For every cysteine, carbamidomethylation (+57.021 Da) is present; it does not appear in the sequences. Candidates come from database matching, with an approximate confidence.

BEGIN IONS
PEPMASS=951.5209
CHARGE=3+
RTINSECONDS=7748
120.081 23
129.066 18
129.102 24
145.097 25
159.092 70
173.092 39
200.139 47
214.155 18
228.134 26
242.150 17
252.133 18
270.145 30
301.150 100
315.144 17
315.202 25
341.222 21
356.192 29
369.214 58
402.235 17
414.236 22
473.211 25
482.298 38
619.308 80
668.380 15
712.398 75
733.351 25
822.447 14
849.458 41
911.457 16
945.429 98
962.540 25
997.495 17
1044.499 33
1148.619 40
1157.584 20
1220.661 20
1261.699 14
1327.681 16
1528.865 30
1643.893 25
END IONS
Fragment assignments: {"y1-18": 129.102, "a2": 145.097, "imm(W)": 159.092, "b2": 173.092, "y2-18": 200.139, "y5-18^2": 242.150, "PTA-18 internal": 252.133, "PTA internal": 270.145, "b3": 301.150, "WQ internal": 315.144, "y3": 315.202, "PTAV internal": 369.214, "y4": 402.235, "b4": 414.236, "PTAVL internal": 482.298, "PTAVLW internal": 668.380, "y7": 712.398, "y15^2": 822.447, "y8": 849.458, "y9": 962.540, "y10": 1148.619, "y11": 1261.699, "y14": 1528.865, "y15": 1643.893}
Sequence: TAQLPTAVLWQN[Deamidated]GPLLWIHPNVSPAK (90%)
PTMs: deamidation on N12 | Precursor error: +0.8 ppm | Neutral mass: 2851.541 Da | Residues the ladder does not order: T1-A2, P5-Q11, G13-L15, P20-V22, P24-K26

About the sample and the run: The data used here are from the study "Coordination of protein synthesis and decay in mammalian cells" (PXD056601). The biological material was derived from Mus musculus. Proteins were proteolysed with trypsin. MS2 spectra: HCD, acquired on Orbitrap Exploris 480.